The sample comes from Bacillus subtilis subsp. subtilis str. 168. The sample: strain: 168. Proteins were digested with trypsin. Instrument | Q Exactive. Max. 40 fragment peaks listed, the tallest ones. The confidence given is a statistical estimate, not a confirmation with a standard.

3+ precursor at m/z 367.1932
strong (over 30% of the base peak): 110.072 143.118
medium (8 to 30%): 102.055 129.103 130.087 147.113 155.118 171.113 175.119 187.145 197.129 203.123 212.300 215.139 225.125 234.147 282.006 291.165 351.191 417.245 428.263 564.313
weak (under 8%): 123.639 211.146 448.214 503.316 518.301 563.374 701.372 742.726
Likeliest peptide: GINNHFIER 99%
PTMs: none | Matched intensity: 51% | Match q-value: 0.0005 | Source protein: Phosphoribosylaminoimidazole-succinocarboxamide synthase (purC, P12046) | Measured neutral mass: 1098.558 Da | Order not fixed by the main ion series: G1-I2, I7-E8
Peak assignments: y1 175.119, y3 417.245, y4 564.313, y5 701.372, y5^2+ 351.191, b2 171.113, a2 143.118, immonium E 102.055, immonium H 110.072